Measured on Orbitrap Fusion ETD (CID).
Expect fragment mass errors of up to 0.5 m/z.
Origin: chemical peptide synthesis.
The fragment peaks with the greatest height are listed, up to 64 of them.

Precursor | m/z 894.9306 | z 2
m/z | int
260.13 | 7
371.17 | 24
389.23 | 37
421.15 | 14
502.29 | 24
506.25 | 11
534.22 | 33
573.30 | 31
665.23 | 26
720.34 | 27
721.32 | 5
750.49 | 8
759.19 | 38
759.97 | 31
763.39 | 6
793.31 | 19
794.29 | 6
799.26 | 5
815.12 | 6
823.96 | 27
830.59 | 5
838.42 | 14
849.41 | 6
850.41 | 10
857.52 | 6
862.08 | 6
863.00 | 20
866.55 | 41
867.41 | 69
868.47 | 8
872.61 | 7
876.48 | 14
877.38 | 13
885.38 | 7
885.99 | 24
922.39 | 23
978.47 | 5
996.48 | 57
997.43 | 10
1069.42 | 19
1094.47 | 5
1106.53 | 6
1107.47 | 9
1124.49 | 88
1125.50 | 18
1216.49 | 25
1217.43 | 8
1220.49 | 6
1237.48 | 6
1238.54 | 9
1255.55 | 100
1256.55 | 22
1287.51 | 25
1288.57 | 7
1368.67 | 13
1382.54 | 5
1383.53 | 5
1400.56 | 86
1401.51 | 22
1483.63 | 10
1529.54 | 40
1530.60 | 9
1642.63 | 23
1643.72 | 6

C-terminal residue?
Lysine (K)

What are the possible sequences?
AAYDIMQEFM[Oxidation]ALELK
Assignment confidence: 0.99

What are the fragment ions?
1255.55 = y10; 1124.49 = y9; 1400.56 = b12; 867.41 = y7; 996.48 = y8; 1529.54 = b13; 389.23 = y3; 534.22 = b5; 573.30 = y5; 823.96 = y13^2+; 720.34 = y6; 665.23 = b6; 1216.49 = b10; 1287.51 = b11; 502.29 = y4; 371.17 = y3-18; 885.99 = precursor-18^2+; 922.39 = b8; 1642.63 = b14; 1256.55 = y10 13C; 1401.51 = b12 13C; 1069.42 = b9; 793.31 = b7; 1125.50 = y9 13C; 421.15 = b4; 1368.67 = y11; 506.25 = a5; 1483.63 = y12; 997.43 = y8 13C; 850.41 = y7-17 or y14-18^2+; 1530.60 = b13 13C; 1238.54 = y10-17; 1107.47 = y9-17; 868.47 = y7 13C; 1217.43 = b10 13C; 260.13 = y2; 1288.57 = b11 13C; 1237.48 = y10-18; 794.29 = b7 13C; 1106.53 = y9-18; 1643.72 = b14 13C; 849.41 = y7-18; 721.32 = y6 13C; 978.47 = y8-18; 1382.54 = b12-18

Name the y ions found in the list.
y2, y3, y4, y5, y6, y7, y8, y9, y10, y11, y12 and y13.